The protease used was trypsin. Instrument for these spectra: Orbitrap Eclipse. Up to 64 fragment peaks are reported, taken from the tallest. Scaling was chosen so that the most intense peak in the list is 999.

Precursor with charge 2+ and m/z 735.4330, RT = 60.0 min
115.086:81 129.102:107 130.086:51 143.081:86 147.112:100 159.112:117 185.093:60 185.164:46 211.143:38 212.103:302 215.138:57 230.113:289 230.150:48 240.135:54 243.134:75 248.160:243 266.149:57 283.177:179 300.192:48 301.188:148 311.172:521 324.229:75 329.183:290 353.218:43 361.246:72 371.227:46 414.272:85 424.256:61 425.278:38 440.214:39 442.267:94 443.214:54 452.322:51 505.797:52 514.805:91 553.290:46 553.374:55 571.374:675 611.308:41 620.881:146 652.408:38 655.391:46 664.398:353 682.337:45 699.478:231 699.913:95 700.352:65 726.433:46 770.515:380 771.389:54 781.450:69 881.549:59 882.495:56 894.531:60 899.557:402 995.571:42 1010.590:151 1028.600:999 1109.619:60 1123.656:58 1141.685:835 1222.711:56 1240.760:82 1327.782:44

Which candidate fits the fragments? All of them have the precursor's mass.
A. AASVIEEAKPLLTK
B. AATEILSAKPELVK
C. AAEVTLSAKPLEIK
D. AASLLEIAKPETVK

A

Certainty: 0.99
Matched peaks:
m/z 147.112: y1
m/z 248.160: y2
m/z 361.246: y3
m/z 571.374: y5
m/z 699.478: y6
m/z 770.515: y7
m/z 899.557: y8
m/z 1028.600: y9
m/z 514.805: y9^2
m/z 1141.685: y10
m/z 1240.760: y11
m/z 620.881: y11^2
m/z 1327.782: y12
m/z 664.398: y12^2
m/z 699.913: y13^2
m/z 143.081: b2
m/z 230.113: b3
m/z 329.183: b4
m/z 442.267: b5
m/z 700.352: b7
m/z 771.389: b8
m/z 1109.619: b11
m/z 1222.711: b12
m/z 129.102: y1-H2O
m/z 130.086: y1-NH3
m/z 230.150: y2-H2O
m/z 553.374: y5-H2O
m/z 881.549: y8-H2O
m/z 1010.590: y9-H2O
m/z 505.797: y9-H2O^2
m/z 655.391: y12-H2O^2
m/z 212.103: b3-H2O
m/z 311.172: b4-H2O
m/z 424.256: b5-H2O
m/z 682.337: b7-H2O
m/z 115.086: a2
m/z 301.188: a4
m/z 414.272: a5
m/z 726.433: p-H2O^2
m/z 211.143: internal PL
m/z 215.138: internal LT
m/z 243.134: internal IE
m/z 300.192: internal SVI
m/z 324.229: internal PLL
m/z 371.227: internal ASVI
m/z 425.278: internal PLLT
m/z 443.214: internal IEEA
m/z 452.322: internal KPLL